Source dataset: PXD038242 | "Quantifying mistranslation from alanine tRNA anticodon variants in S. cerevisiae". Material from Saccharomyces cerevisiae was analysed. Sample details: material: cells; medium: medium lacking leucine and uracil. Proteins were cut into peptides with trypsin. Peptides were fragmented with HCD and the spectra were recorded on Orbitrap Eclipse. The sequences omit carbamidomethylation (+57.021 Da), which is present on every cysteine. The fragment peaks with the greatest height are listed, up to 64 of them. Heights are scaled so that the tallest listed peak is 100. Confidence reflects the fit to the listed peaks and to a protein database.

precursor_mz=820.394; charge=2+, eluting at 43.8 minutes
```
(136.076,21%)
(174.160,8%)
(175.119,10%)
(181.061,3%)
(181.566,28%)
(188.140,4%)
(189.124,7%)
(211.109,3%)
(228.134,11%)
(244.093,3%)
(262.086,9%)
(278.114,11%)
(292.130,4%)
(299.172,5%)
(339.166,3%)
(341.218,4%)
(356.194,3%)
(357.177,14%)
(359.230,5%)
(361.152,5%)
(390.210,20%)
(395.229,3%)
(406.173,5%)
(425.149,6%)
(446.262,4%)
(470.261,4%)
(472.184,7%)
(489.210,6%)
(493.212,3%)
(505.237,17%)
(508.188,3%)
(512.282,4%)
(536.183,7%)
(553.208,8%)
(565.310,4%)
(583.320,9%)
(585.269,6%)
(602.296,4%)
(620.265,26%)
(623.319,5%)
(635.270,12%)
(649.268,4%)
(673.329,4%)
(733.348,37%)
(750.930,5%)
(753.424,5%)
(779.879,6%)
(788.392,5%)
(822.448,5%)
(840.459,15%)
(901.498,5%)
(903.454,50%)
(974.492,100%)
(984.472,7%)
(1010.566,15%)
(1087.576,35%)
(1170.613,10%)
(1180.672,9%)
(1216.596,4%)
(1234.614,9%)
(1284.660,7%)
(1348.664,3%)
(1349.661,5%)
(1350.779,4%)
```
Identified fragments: 175.12: y1 +R, 390.21: y3 +SQ, 505.24: y4 +D, 620.27: y5 +D, 733.35: y6 +L, 903.45: y7 +K(+42.01), 974.49: y8 +A, 1087.58: y9 +I, 1234.61: y10 +M(+15.99), 1348.66: y11 +N, 292.13: b3 +GAY, 406.17: b4 +N, 553.21: b5 +M(+15.99), 1170.61: y10-CH4SO, 1216.60: y10-H2O, 1284.66: y11-CH4SO, 489.21: b5-CH4SO, 536.18: b5-NH3, 602.30: b6-CH4SO, 649.27: b6-NH3, 673.33: b7-CH4SO, 788.39: prec-CH4SO++, 262.09: int NM(+15.99), 278.11: int YN, 425.15: int YNM(+15.99), 470.26: int AK(+42.01)LD, 136.08: imm. Y, 1349.66: y11 M+1
Best candidate: GAYNM(+15.99)IAK(+42.01)LDDSQR
Chance of being right: 99%
Mods: oxidation on M5 and acetylation on K8
Theoretical neutral mass: 1638.7672 Da
Share of listed intensity explained: 64%
Protein match: Threonine dehydratase, mitochondrial (ILV1, P00927)
Residues: 112-125